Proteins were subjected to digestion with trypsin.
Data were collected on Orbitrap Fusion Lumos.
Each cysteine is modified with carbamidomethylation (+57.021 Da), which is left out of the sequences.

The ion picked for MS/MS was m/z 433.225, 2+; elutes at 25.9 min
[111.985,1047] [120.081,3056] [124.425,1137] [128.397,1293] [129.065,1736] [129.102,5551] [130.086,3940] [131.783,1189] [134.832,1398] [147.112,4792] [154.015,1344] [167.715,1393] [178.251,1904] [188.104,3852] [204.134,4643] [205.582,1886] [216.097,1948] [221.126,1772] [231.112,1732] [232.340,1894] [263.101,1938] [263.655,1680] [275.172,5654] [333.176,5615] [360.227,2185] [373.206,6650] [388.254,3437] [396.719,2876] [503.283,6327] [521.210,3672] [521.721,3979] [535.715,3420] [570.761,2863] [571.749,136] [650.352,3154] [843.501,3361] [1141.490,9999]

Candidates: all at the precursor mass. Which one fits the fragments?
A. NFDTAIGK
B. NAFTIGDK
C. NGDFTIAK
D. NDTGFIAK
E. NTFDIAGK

E: NTFDIAGK. b and y ions matched in the spectrum: 3 for A, 1 for B, 1 for C, 1 for D and 7 for E.

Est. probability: 99%
Assignments: 120.081 = immonium F, 129.102 = y1-H2O, 130.086 = y1-NH3, 147.112 = y1, 188.104 = a2, 204.134 = y2, 216.097 = b2, 275.172 = y3, 388.254 = y4, 503.283 = y5, 650.352 = y6